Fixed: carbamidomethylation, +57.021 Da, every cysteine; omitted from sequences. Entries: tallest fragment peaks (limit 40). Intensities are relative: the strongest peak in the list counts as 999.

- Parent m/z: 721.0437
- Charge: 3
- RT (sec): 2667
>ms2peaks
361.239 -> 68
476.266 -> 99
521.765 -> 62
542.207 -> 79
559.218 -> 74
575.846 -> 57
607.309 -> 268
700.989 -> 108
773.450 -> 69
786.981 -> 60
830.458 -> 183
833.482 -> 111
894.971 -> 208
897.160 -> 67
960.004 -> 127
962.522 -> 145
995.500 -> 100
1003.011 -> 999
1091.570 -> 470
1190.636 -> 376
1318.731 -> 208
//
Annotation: y3 at 361.239; y4 at 476.266; y5 at 607.309; y7 at 833.482; y8 at 962.522; y9 at 1091.570; y10 at 1190.636; y11 at 1318.731; y14²⁺ at 830.458; y15²⁺ at 894.971; y17²⁺ at 1003.011
Rank 1: GVSEENVQKVEELIMDTLK (secure)
Elemental formula: C92H157N23O34S; Theoretical neutral mass: 2160.0984 Da; Precursor mass error: +5.0 ppm; Matched intensity: 80%; Bonds covered: 11 of 18; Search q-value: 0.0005; Precursor neutral mass: 2160.109 Da

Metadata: The biological source of the sample is Arabidopsis thaliana. Experimental condition: strain: Col-0; time: 2.5 weeks growth; medium: soil, 16 hour photoperiod. Peptides were produced with trypsin as the protease. Measured on Q Exactive.